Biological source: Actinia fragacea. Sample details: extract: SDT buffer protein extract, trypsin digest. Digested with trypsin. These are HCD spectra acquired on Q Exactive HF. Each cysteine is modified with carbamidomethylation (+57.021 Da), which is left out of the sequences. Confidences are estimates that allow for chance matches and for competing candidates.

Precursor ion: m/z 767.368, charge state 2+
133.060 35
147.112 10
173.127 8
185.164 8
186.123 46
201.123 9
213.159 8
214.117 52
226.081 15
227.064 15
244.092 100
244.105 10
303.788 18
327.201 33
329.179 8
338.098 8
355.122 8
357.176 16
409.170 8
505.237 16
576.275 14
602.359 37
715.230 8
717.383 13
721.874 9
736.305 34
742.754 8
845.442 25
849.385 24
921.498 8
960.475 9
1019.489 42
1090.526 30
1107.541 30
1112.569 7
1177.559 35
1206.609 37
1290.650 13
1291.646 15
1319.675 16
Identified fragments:
y1 +K: 147.11
y4 +GWD: 505.24
y5 +A: 576.28
y6 +C: 736.31
y7 +I: 849.39
y9 +GI: 1019.49
y10 +A: 1090.53
y11 +S: 1177.56
y12 +L: 1290.65
b2 +DQ: 244.09
b3 +L: 357.18
b2-18: 226.08
b2-17: 227.06
a3: 329.18
internal LS-28: 173.13
internal LS: 201.12
internal GW: 244.11
y12+i: 1291.65
Suggested sequence: DQLSAGIICAGWDK
Certainty: near certain, 99%
Formula: C66H104N18O22S
Monoisotopic mass: 1532.7293 Da
Cleavages seen: 9 of 13